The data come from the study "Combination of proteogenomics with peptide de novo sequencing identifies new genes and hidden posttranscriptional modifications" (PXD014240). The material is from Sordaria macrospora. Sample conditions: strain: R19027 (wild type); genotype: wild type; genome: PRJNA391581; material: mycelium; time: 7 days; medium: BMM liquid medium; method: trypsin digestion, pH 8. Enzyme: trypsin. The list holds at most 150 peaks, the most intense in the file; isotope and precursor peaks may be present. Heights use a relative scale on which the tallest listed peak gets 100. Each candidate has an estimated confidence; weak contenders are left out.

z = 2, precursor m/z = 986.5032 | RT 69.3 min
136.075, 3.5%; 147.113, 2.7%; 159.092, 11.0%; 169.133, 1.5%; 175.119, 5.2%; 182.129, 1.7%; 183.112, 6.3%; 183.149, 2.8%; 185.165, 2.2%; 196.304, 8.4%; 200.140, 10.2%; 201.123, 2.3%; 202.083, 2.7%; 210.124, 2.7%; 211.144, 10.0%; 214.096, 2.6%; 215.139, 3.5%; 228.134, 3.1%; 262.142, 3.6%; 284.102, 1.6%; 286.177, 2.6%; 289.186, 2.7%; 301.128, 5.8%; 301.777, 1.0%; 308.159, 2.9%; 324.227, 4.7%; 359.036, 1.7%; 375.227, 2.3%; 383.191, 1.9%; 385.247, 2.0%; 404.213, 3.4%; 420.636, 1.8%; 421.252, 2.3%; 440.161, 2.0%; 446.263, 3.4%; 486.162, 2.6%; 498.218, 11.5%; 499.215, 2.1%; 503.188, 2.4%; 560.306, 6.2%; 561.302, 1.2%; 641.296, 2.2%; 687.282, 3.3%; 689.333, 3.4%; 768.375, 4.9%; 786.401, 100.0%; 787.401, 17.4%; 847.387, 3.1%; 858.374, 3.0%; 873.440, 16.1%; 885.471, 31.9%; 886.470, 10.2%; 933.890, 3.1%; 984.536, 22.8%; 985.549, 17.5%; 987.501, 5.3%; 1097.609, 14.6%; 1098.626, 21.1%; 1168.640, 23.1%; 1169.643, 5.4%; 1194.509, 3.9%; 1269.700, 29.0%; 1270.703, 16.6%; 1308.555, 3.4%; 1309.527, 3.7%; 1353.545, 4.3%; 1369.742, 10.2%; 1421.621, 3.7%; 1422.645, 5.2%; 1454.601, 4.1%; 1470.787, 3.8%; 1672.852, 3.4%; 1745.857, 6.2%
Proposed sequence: QVPLLLNM(ox)EEDEVALDK
Certainty: 90%
PTMs: oxidation on M8; Calculated mass: 1970.9871 Da; Mass error: +2.4 ppm; Share of listed intensity explained: 8%; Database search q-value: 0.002; Protein's organism: Sordaria macrospora; Precursor neutral mass: 1970.992 Da
Annotated peaks:
* 147.113 = y1
* 200.140 = a2
* 210.124 = b2-H2O
* 228.134 = b2
* 262.142 = y2
* 308.159 = b3-NH3
* 375.227 = y3
* 421.252 = b4-NH3
* 446.263 = y4
* 1194.509 = y10
* 1308.555 = y11
* 1421.621 = y12